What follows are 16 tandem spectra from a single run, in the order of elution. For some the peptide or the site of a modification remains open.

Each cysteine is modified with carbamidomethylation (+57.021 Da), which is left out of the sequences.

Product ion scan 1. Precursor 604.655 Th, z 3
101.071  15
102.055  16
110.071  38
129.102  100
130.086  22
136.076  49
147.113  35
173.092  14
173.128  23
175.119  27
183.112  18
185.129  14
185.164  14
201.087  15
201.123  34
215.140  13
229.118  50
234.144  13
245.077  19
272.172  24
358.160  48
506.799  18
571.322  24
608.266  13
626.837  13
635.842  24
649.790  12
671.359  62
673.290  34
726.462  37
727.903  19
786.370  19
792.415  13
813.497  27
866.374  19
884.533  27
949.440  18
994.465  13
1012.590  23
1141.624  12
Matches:
- LDEIAEEAAASP[Oxidation]AKKPR [65%]
Precursor neutral mass: 1810.943 Da
Peak annotations: 175.119 y1 | 272.172 y2 | 1012.590 y10 | 506.799 y10 2+ | 1141.624 y11 | 571.322 y11 2+ | 635.842 y12 2+ | 671.359 y13 2+ | 727.903 y14 2+ | 792.415 y15 2+ | 229.118 b2 | 358.160 b3 | 626.837 y12-H2O 2+ | 201.123 a2 | 102.055 immonium E

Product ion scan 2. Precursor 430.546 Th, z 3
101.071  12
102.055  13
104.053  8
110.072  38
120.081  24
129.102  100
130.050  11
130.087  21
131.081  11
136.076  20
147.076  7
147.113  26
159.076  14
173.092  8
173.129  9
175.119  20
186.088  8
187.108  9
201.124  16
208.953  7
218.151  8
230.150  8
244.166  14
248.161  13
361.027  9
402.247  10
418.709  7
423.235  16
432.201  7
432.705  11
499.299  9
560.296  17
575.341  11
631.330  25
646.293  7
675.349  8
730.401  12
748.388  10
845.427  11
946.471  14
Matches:
- TGGQTDVAHFSR[Methyl] [35%]
Precursor neutral mass: 1288.616 Da
Peak annotations: 423.235 y3 | 560.296 y4 | 631.330 y5 | 730.401 y6 | 845.427 y7 | 946.471 y8 | 159.076 b2 | 131.081 a2 | 101.071 immonium Q | 110.072 immonium H | 120.081 immonium F

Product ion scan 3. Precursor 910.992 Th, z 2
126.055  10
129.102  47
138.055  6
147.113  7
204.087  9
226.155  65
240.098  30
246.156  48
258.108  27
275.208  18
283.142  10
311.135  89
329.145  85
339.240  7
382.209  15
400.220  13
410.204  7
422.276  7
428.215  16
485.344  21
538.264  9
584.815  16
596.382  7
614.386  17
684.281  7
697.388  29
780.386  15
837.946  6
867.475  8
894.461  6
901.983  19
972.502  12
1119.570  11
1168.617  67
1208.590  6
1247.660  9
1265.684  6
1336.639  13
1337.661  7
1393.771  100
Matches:
- EQAVPKPVGGEDEPVK[Methyl]K [35%]
Precursor neutral mass: 1819.969 Da
Peak annotations: 147.113 y1 | 485.344 y4 | 614.386 y5 | 972.502 y9 | 1168.617 y11 | 584.815 y11 2+ | 1393.771 y13 | 697.388 y13 2+ | 258.108 b2 | 329.145 b3 | 428.215 b4 | 1336.639 b13 | 837.946 b16 2+ | 129.102 y1-H2O | 596.382 y5-H2O | 240.098 b2-H2O | 311.135 b3-H2O | 410.204 b4-H2O | 400.220 a4 | 901.983 precursor-H2O 2+ | 226.155 PK internal | 339.240 PVK[Methyl] internal | 422.276 VPKP internal

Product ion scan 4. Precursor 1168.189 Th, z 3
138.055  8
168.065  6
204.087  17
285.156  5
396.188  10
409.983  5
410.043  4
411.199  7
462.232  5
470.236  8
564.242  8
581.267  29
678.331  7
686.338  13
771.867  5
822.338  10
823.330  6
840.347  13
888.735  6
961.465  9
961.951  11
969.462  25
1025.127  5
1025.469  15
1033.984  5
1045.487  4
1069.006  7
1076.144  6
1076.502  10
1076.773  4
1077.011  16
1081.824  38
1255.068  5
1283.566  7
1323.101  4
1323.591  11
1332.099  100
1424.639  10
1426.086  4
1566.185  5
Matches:
- DGSP[Oxidation]GPQGQPGPSGDSGAP[Oxidation]GPQGNP[Oxidation]GRP[Oxidation]GVQGETGER [35%]
Precursor neutral mass: 3501.545 Da
Peak annotations: 462.232 y4 | 1045.487 y10 | 686.338 y13 2+ | 771.867 y15 2+ | 969.462 y19 2+ | 1077.011 y22 2+ | 1255.068 y26 2+ | 1283.566 y27 2+ | 1332.099 y28 2+ | 1424.639 y30 2+ | 1081.824 y34 3+ | 840.347 b9 | 1323.101 y28-H2O 2+ | 1323.591 y28-NH3 2+ | 822.338 b9-H2O | 823.330 b9-NH3 | 285.156 GVQ internal | 396.188 P[Oxidation]GPQ internal | 411.199 PQGQ internal | 581.267 P[Oxidation]GPQGQ internal

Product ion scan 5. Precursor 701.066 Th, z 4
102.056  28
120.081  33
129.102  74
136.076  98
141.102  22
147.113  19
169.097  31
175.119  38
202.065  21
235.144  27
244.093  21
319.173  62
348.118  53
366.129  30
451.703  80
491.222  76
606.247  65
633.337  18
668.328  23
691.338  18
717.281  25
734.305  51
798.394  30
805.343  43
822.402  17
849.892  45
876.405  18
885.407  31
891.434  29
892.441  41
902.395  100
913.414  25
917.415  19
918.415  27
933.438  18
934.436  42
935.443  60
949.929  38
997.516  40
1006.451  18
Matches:
- FPDRPANDKSPTEAGDAEPAENGDSGR via the M+1 peak [90%]
Monoisotopic mass: 2799.2332 Da | Matched intensity: 51% | Precursor neutral mass: 2800.235 Da (M+1 peak) | Order taken from the database: F1-N7, K9-D16, E21-N22, G23-D24, S25-G26
Peak annotations: 175.119 y1 | 319.173 y3 | 491.222 y5 | 734.305 y7 | 805.343 y8 | 902.395 y9 | 451.703 y9 2+ | 798.394 b7 | 913.414 b8 | 849.892 b16 2+ | 885.407 b17 2+ | 949.929 b18 2+ | 717.281 y7-NH3 | 876.405 b17-H2O 2+ | 141.102 PA-CO internal | 169.097 PA internal | 244.093 EN internal | 102.056 immonium E | 120.081 immonium F

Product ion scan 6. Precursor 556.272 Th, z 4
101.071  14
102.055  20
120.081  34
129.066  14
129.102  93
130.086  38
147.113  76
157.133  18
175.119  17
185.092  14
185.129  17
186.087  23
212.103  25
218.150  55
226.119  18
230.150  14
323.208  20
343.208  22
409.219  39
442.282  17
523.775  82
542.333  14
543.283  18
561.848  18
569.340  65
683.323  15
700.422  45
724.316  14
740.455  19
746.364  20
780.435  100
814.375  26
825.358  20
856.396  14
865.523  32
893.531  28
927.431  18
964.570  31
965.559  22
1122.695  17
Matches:
- [Carbamyl]-AAGAPAGGDKKAEAGAGGGEFSFR [30%]
Precursor neutral mass: 2221.059 Da
Peak annotations: 175.119 y1 | 409.219 y3 | 856.396 y8 | 927.431 y9 | 186.087 b2 | 683.323 b23 3+ | 102.055 immonium E | 120.081 immonium F

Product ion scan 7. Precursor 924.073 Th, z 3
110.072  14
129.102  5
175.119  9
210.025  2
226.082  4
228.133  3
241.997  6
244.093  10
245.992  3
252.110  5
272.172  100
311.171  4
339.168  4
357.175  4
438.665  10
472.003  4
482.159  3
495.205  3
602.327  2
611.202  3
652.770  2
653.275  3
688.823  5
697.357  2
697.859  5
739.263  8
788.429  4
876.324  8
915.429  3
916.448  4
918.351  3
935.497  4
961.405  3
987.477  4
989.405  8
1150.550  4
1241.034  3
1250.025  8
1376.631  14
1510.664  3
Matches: no reliable match
Precursor neutral mass: 2769.197 Da

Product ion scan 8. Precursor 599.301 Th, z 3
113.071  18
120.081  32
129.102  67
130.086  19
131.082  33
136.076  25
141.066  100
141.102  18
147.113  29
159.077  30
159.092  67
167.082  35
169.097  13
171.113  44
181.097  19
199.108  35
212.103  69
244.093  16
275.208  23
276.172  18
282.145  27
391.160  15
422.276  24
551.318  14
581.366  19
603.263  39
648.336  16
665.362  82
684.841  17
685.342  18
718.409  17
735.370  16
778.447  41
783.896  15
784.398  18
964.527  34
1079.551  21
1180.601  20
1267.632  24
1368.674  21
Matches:
- GTAPNSSTDWINEFKK via the M+1 peak [90%]
Monoisotopic mass: 1793.8584 Da | Matched intensity: 68% | Precursor neutral mass: 1794.881 Da (M+1 peak) | Order taken from the database: G1-T2, A3-S6
Peak annotations: 147.113 y1 | 275.208 y2 | 422.276 y3 | 551.318 y4 | 665.362 y5 | 778.447 y6 | 964.527 y7 | 1079.551 y8 | 1180.601 y9 | 1267.632 y10 | 159.077 b2 | 129.102 y1-H2O | 130.086 y1-NH3 | 648.336 y5-NH3 | 141.066 b2-H2O | 212.103 b3-H2O | 131.082 a2 | 141.102 AP-CO internal | 169.097 AP internal | 244.093 NE internal | 276.172 FK internal | 391.160 NEF internal | 120.081 immonium F | 159.092 immonium W

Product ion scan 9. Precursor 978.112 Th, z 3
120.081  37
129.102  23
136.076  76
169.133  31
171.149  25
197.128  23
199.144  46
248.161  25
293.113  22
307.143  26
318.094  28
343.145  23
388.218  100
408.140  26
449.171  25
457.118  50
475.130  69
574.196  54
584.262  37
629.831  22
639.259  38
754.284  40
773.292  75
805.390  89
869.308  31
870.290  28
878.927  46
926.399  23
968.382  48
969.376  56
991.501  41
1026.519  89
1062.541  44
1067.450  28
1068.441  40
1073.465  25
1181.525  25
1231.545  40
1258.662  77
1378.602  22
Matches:
- M[Oxidation]TEAPLMCAYCVTEPVAGSDVSGIQTK via the M+1 peak [45%]
- MTEAPLM[Oxidation]CAYCVTEPVAGSDVSGIQTK via the M+1 peak [10%]
Same sequence; the site is what is uncertain.
Precursor neutral mass: 2931.314 Da (M+1 peak)
Peak annotations (first sequence): 248.161 y2 | 991.501 y10 | 1062.541 y11 | 1258.662 y13 | 629.831 y13 2+ | 449.171 b4 | 129.102 y1-H2O | 136.076 immonium Y

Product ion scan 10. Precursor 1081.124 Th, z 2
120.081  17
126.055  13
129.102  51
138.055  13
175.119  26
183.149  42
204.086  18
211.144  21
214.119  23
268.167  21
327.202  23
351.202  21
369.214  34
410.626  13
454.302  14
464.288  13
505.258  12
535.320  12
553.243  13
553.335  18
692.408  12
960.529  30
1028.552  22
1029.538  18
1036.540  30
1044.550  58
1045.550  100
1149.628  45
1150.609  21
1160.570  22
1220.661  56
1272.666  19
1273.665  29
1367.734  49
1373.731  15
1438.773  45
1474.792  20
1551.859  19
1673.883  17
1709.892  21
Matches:
- KIPIGTLAFALNTE[Methyl]QVYIR [30%]
Precursor neutral mass: 2160.233 Da
Peak annotations: 175.119 y1 | 1036.540 y8 | 1149.628 y9 | 1220.661 y10 | 1367.734 y11 | 1438.773 y12 | 1551.859 y13 | 960.529 y17 2+ | 268.167 PIG internal | 369.214 PIGT internal | 553.335 PIGTLA internal | 120.081 immonium F

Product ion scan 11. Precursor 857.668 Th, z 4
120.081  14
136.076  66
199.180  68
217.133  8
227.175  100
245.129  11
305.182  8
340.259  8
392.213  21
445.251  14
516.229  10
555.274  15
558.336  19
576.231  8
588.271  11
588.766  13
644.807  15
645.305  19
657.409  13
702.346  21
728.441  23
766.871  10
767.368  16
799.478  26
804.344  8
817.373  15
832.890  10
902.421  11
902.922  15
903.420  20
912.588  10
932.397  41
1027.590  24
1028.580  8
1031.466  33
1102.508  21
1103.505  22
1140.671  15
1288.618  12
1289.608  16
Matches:
- LIIP[Oxidation]GGIDTHTHMQLPFMGTFAVDDFYSGTK via the M+2 peak [40%]
- LIIPGGIDTHTHM[Oxidation]QLPFMGTFAVDDFYSGTK via the M+2 peak [20%]
- LIIPGGIDTHTHMQLPFM[Oxidation]GTFAVDDFYSGTK via the M+2 peak [20%]
Same sequence; the site is what is uncertain.
Precursor neutral mass: 3426.643 Da (M+2 peak)
Peak annotations (first sequence): 305.182 y3 | 392.213 y4 | 555.274 y5 | 702.346 y6 | 817.373 y7 | 932.397 y8 | 1031.466 y9 | 1102.508 y10 | 227.175 b2 | 340.259 b3 | 199.180 a2 | 217.133 PF-CO internal | 245.129 PF internal | 120.081 immonium F | 136.076 immonium Y | 1103.505 y10 isotope

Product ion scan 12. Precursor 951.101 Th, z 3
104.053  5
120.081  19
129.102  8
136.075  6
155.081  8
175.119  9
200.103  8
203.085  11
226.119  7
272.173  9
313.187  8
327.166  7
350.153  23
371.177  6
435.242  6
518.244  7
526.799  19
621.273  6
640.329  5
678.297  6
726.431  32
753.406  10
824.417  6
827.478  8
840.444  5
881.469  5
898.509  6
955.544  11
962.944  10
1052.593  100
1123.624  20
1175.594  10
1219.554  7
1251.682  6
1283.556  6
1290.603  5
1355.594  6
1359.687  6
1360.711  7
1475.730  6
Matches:
- FTGPGGFFDPDMILAGGFGM[Oxidation]SHYQQR via the M+2 peak [30%]
- FTGPGGFFDPDMILAGGFGM[Oxidation]SHYQQ[Deamidated]R via the M+1 peak [5%]
A deamidated peptide is hard to tell from a heavier isotope of the unmodified one.
Precursor neutral mass: 2850.281 Da (M+2 peak)
Peak annotations (first sequence): 175.119 y1 | 1283.556 y11 | 1219.554 y11-CH4SO | 1290.603 y12-CH4SO | 104.053 immonium M | 120.081 immonium F | 136.075 immonium Y

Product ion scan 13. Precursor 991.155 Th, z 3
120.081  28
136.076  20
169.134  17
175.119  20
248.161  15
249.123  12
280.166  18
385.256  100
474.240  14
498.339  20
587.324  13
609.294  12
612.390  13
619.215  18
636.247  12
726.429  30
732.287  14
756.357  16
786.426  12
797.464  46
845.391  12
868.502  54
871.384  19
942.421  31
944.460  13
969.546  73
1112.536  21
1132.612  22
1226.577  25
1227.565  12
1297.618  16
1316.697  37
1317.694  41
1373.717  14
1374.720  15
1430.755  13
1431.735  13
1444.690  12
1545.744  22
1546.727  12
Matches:
- GFMDNALLVFTTDNGGPSYTAANNLPLR via the M+2 peak [75%]
- GFMDNALLVFTTDN[Deamidated]GGPSYTAANNLPLR via the M+1 peak [15%]
A deamidated peptide is hard to tell from a heavier isotope of the unmodified one.
Precursor neutral mass: 2970.443 Da (M+2 peak)
Peak annotations (first sequence): 175.119 y1 | 385.256 y3 | 498.339 y4 | 612.390 y5 | 726.429 y6 | 797.464 y7 | 868.502 y8 | 969.546 y9 | 1132.612 y10 | 1316.697 y12 | 1373.717 y13 | 1430.755 y14 | 636.247 b6 | 619.215 b6-NH3 | 845.391 b8-NH3 | 944.460 b9-NH3 | 249.123 FT internal | 120.081 immonium F | 136.076 immonium Y | 1317.694 y12 isotope | 1374.720 y13 isotope

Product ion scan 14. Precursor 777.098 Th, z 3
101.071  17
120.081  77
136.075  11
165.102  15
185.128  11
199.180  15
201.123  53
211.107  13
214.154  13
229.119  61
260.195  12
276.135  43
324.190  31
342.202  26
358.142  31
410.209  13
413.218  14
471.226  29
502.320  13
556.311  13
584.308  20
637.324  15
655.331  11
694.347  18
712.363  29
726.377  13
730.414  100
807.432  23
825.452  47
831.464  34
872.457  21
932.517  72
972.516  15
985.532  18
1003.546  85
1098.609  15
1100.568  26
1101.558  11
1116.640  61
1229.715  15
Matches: no confident match
Precursor neutral mass: 2328.272 Da

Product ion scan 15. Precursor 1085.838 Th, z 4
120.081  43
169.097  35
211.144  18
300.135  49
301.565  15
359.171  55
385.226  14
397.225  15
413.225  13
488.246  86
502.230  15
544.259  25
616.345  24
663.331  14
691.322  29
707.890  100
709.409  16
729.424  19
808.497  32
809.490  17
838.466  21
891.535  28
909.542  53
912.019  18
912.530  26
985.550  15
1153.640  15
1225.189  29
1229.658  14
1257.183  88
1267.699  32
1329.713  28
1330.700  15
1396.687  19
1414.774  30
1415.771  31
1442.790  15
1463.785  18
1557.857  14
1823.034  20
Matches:
- VPLGVTAGITPFNFPAMIPLWM[Oxidation]FPVALITGNTQVLKPSER via the M+1 peak [65%]
- VPLGVTAGITPFNFPAMIP[Oxidation]LWMFPVALITGNTQVLKPSER via the M+1 peak [15%]
- VPLGVTAGITPFNFPAMIPLW[Oxidation]MFPVALITGNTQVLKPSER via the M+1 peak [10%]
Same sequence; the site is what is uncertain.
Precursor neutral mass: 4339.323 Da (M+1 peak)
Peak annotations (first sequence): 488.246 y4 | 616.345 y5 | 729.424 y6 | 1329.713 y12 | 1442.790 y13 | 1823.034 y17 | 912.019 y17 2+ | 985.550 y18 2+ | 1257.183 y22 2+ | 838.466 y22 3+ | 808.497 b9 | 909.542 b10 | 1153.640 b12 | 1267.699 b13 | 1414.774 b14 | 1225.189 y22-CH4SO 2+ | 891.535 b10-H2O | 169.097 PA internal | 211.144 PL internal | 359.171 PFN internal | 397.225 PLW internal | 413.225 PAMI internal | 544.259 PLWM[Oxidation] internal | 120.081 immonium F | 1415.771 b14 isotope

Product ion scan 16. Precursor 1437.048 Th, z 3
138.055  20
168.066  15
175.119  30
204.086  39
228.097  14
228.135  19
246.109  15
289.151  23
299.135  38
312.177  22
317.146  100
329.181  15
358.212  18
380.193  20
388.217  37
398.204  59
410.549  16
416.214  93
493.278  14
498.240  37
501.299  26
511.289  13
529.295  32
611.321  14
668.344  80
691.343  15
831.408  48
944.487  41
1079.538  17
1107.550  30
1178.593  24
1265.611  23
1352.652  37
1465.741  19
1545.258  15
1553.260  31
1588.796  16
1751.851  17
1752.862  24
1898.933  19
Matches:
- STGTVIFSNAN[Deamidated]SAPLVFADQFLQFGTQLSSAYLYGLGEHR via the M+1 peak [25%]
- STGTVIFSN[Deamidated]ANSAPLVFADQFLQFGTQLSSAYLYGLGEHR via the M+1 peak [25%]
- STGTVIFSNANSAPLVFADQFLQFGTQLSSAYLYGLGEHR via the M+2 peak [20%]
- STGTVIFSNANSAPLVFADQ[Deamidated]FLQFGTQLSSAYLYGLGEHR via the M+1 peak [5%]
A deamidated peptide is hard to tell from a heavier isotope of the unmodified one.
Precursor neutral mass: 4308.122 Da (M+1 peak)
Peak annotations (first sequence): 175.119 y1 | 312.177 y2 | 498.240 y4 | 611.321 y5 | 668.344 y6 | 831.408 y7 | 416.214 y7 2+ | 944.487 y8 | 1107.550 y9 | 1178.593 y10 | 1265.611 y11 | 1352.652 y12 | 1465.741 y13 | 1751.851 y16 | 1898.933 y17 | 246.109 b3 | 228.097 b3-H2O | 228.135 GLG internal | 329.181 QLS internal | 1752.862 y16 isotope

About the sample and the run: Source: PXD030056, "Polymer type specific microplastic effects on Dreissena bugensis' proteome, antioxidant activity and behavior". This sample is of Dreissena rostriformis bugensis origin. Sample conditions: material: digestive gland. The proteins were cleaved with trypsin. Instrument | Q Exactive HF-X.